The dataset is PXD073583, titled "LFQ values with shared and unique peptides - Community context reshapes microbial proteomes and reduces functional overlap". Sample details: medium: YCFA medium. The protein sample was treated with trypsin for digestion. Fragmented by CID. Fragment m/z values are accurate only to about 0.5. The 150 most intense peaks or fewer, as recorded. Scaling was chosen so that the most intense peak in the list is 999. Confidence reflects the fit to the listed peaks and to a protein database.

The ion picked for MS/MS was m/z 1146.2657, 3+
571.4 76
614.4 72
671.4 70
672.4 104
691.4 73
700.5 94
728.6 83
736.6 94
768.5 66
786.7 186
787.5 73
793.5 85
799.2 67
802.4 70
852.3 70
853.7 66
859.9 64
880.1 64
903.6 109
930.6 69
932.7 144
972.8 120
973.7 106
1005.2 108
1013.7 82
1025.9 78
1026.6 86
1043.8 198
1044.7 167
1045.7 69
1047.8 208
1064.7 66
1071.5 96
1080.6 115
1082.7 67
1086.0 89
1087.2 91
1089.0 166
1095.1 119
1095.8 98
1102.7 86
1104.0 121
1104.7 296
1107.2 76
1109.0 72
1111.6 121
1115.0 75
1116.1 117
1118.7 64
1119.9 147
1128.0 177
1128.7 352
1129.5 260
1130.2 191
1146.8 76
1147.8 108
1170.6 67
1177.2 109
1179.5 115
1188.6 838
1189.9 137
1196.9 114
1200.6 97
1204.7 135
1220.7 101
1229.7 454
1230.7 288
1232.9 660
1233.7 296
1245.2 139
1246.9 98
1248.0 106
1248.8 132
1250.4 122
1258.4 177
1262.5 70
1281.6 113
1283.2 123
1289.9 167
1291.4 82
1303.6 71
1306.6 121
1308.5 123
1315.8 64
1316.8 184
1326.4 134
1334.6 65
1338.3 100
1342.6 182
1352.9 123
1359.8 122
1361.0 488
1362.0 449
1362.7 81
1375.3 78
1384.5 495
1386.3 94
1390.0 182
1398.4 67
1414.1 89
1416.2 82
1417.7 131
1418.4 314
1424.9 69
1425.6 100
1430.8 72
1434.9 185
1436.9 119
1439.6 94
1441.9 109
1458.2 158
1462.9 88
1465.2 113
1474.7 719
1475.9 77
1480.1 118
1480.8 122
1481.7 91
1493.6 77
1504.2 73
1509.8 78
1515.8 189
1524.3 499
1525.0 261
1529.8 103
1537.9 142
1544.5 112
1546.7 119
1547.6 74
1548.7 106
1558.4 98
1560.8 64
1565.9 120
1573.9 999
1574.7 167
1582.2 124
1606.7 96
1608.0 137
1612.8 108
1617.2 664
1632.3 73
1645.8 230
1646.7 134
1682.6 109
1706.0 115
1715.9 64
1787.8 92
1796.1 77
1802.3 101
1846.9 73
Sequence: IN[+0.9840]ILDTPGFFDFVGEVEEAISVADAAIIVVSGK
Assignment confidence: 35%
Peak assignments:
b6	671.4
b7	768.5
y8	786.7
y10	972.8
y11-H2O	1025.9
y11	1043.8
y11 iso1	1044.7
b20++	1104.7
b22-H2O++	1188.6
y13	1229.7
y13 iso1	1230.7
b23++ or y24++	1232.9
b25++ or y26-H2O++	1326.4
y15	1414.1
b27++	1418.4
b13-H2O	1462.9
b28++	1474.7
b13	1480.8
b13 iso1	1481.7
a14	1509.8
b29++	1524.3
b14	1537.9
y30++	1548.7
b30++	1573.9
b31++	1617.2